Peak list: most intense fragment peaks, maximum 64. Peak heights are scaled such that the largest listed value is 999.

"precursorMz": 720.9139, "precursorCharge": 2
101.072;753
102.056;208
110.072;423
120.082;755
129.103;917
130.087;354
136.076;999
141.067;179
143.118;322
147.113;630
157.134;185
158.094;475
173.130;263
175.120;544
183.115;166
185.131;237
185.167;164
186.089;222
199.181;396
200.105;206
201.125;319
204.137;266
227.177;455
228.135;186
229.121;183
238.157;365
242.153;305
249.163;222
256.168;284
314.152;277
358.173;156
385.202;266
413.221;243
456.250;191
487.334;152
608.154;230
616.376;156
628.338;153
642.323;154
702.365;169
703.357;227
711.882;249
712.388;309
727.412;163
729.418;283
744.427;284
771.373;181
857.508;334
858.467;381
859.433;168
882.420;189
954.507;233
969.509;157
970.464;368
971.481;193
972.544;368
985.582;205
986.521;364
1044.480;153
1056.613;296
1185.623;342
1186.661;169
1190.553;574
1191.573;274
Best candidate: K[Formyl]VEAQLQELQVK
Certainty: 85%
Other candidates: none found
Modified residues: formylation on K1
Molecular formula: C63H109N17O21
Error: +10.3 ppm
Intensity explained: 32%
Bond coverage: 8 of 11
From protein: Myosin-9 (MYH9, P35579)
Residues: 1249-1260
Stretches of unproven order: K1-V2, L9-V11
Identified fragments: 147.113 [y1] | 487.334 [y4] | 616.376 [y5] | 744.427 [y6] | 857.508 [y7] | 985.582 [y8] | 1056.613 [y9] | 256.168 [b2] | 385.202 [b3] | 456.250 [b4] | 413.221 [b7 2+] | 954.507 [b8] | 130.087 [y1-NH3] | 727.412 [y6-NH3] | 238.157 [b2-H2O] | 129.103 [a1] | 712.388 [parent-NH3 2+] | 101.072 [immonium Q] | 102.056 [immonium E]

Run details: The sample was obtained from Homo sapiens. Recorded for this sample: material: kidney biopsy, formalin-fixed paraffin-embedded; clinical group: focal segmental glomerulosclerosis (children). Digestion: trypsin. MS/MS on Q Exactive HF, fragmentation by HCD.